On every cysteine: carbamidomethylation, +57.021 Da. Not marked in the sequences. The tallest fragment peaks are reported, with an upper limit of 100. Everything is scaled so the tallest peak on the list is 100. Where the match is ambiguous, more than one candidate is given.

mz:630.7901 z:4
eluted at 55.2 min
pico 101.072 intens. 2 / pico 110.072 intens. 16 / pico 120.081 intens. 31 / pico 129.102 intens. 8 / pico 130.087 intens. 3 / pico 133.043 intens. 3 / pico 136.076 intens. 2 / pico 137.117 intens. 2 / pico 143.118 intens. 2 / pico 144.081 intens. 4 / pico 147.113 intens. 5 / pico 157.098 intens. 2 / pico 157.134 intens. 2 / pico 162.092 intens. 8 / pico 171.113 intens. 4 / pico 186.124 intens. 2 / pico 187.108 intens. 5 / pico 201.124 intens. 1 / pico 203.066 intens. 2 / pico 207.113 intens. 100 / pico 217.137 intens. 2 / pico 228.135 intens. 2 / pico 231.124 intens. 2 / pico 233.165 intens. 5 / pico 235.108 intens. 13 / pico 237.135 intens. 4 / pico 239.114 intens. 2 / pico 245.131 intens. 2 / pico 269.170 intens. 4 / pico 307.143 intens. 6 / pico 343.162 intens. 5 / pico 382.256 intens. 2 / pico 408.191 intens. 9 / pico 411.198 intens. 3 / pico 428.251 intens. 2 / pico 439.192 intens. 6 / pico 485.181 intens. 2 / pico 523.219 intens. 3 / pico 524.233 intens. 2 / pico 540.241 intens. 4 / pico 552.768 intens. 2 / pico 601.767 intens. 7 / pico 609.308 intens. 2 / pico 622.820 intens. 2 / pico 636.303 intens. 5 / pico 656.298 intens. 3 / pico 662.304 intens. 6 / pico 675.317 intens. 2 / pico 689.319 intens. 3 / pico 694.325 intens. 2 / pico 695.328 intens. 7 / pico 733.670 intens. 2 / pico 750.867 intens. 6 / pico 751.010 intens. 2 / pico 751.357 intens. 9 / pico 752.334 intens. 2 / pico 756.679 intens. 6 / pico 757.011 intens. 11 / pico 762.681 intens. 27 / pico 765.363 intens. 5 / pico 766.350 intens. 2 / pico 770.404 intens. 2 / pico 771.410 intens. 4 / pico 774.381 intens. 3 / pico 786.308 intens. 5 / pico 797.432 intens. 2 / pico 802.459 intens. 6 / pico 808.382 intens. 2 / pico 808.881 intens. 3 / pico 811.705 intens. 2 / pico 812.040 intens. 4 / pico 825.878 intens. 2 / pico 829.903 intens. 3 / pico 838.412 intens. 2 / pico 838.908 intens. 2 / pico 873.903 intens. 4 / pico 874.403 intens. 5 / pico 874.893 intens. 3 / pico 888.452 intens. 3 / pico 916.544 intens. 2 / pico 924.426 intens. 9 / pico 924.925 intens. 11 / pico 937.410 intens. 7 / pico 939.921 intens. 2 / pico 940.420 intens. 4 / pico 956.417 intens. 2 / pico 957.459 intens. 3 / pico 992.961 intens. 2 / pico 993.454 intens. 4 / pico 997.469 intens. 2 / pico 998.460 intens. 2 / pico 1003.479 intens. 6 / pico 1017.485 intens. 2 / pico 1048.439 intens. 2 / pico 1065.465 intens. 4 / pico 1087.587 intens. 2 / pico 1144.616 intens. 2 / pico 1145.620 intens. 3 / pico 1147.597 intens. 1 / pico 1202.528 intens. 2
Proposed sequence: SFSDVHTMDLGKHQWDLDTCK
Estimated confidence: 99%
Chemical formula: C108H162N30O36S2; Precursor mass error: +4.1 ppm; Share of listed intensity explained: 65%; Cleavages seen: 18 of 20; Neutral mass: 2519.131 Da
Labelled peaks:
147.113  y1
307.143  y2
408.191  y3
523.219  y4
636.303  y5
937.410  y7
1065.465  y8
1202.528  y9
601.767  y9++
694.325  y11++
750.867  y12++
808.382  y13++
873.903  y14++
924.426  y15++
992.961  y16++
662.304  y16+++
695.328  y17+++
733.670  y18+++
762.681  y19+++
811.705  y20+++
235.108  b2
129.102  y1-H2O
130.087  y1-NH3
1048.439  y8-NH3
524.233  y8-H2O++
207.113  a2
143.118  internal-LG-CO
171.113  internal-LG
186.124  internal-GK
203.066  internal-SD
237.135  internal-VH
239.114  internal-HT
439.192  internal-SDVH
485.181  internal-HTMD
101.072  imm Q
110.072  imm H
120.081  imm F
133.043  imm C(cam)
808.881  y13++ M+1
812.040  y20+++ M+1
874.403  y14++ M+1
924.925  y15++ M+1

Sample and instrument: Taxonomy: Homo sapiens. Recorded for this sample: extract: whole proteome; method: triplex SILAC (light/medium/heavy), basic reversed-phase fractionation, Q Exactive; silac mix: light DMSO, medium lenalidomide 1 uM, heavy lenalidomide 10 uM; fraction: 08. The protein sample was treated with trypsin for digestion. Note that fragmentation was by HCD.